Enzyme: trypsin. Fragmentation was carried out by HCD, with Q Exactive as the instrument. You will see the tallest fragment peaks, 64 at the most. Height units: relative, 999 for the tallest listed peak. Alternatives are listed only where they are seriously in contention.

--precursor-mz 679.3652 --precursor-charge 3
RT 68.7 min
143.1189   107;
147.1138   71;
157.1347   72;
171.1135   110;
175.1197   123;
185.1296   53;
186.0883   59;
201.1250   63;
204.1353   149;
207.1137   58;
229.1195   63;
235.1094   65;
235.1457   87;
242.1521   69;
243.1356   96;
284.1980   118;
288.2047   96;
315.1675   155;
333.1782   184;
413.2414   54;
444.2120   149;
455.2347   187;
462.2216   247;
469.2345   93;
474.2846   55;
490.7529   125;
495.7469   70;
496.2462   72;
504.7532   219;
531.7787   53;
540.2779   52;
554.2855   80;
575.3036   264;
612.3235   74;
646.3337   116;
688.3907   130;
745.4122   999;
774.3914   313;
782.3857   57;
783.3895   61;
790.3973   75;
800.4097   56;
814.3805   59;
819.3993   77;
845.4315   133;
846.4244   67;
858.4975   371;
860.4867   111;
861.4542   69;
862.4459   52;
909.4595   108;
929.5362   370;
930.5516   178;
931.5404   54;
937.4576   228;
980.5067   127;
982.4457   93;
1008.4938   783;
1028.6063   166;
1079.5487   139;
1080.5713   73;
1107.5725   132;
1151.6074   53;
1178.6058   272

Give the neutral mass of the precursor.
The calculation (m/z − 1.00728) × 3 returns 2035.074 Da.

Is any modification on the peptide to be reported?
Modifications to report: none.

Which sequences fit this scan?
  GFLRGDQYAVALGLLEEGK [99%]

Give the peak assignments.
int. AV-CO 143.1189
y1 147.1138
int. AL-CO 157.1347
int. AV 171.1135
int. AL 185.1296
y2 204.1353
int. YA-CO 207.1137
int. YA 235.1094
int. AVA 242.1521
int. LE 243.1356
int. VAL 284.1980
y3-H2O 315.1675
y3 333.1782
int. GLLE 413.2414
y4-H2O 444.2120
y4 462.2216
b8^2+ 469.2345
b4 474.2846
b9-H2O^2+ 495.7469
b9-H2O^2+ isotope 496.2462
b9^2+ 504.7532
b10^2+ 554.2855
y5 575.3036
b6 646.3337
y6 688.3907
y7 745.4122
b7 774.3914
y8 858.4975
a8 909.4595
y9 929.5362
b8 937.4576
b9 1008.4938
y10 1028.6063
b10 1107.5725
b11 1178.6058

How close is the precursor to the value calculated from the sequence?
The error is 0.0 ppm, given a calculated m/z of 679.3652.